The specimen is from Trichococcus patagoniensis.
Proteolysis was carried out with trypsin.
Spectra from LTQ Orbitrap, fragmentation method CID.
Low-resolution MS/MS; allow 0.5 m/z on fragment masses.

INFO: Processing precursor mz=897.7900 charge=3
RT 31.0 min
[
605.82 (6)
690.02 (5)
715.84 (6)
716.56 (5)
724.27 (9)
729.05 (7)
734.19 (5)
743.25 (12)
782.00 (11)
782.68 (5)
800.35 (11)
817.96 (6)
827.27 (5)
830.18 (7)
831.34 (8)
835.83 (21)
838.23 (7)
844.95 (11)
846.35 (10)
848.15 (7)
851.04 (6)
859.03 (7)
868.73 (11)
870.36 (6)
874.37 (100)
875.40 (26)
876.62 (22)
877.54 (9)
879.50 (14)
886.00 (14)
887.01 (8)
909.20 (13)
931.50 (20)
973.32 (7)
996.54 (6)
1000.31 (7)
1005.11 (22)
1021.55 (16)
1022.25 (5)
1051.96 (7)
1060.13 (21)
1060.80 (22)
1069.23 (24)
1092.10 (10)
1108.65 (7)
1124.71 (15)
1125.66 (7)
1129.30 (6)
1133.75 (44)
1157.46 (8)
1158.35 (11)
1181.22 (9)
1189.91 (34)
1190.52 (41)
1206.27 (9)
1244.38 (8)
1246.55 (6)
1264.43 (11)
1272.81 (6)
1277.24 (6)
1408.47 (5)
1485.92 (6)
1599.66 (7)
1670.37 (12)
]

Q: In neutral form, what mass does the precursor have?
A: By the relation M = (m/z − 1.00728) × 3, M is 2690.348 Da.

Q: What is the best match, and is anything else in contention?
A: AAGLLEQM(ox)GLEDKLNAM(ox)PSTLSGGQK (prob. 0.99)

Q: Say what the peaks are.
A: 724.27 -> y14^2 | 743.25 -> b14^2 | 782.00 -> y15^2 | 800.35 -> b15^2 | 830.18 -> b8 | 835.83 -> b16^2 | 846.35 -> y16^2 | 870.36 -> b9-NH3 | 874.37 -> y9 | 875.40 -> y9 M+1 | 909.20 -> b17^2 | 931.50 -> y18^2 | 1000.31 -> b10 | 1005.11 -> y19^2 | 1021.55 -> y10 | 1051.96 -> b20^2 | 1060.13 -> y20-H2O^2 | 1069.23 -> y20^2 | 1108.65 -> b21^2 | 1124.71 -> y21-H2O^2 | 1129.30 -> b11 | 1133.75 -> y21^2 | 1190.52 -> y22^2 | 1206.27 -> y12 | 1244.38 -> b12 | 1246.55 -> y23^2 | 1599.66 -> b15

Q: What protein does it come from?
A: Amino acid ABC transporter ATP-binding protein (PAAT family) (C8U37_101160, A0A2T5IR73), residues 127 to 152.

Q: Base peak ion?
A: The ion at m/z 874.37 is y9, corresponding to the last 9 residues (PSTLSGGQK), charge 1+.

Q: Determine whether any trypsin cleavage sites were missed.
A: Yes, 1: after K13.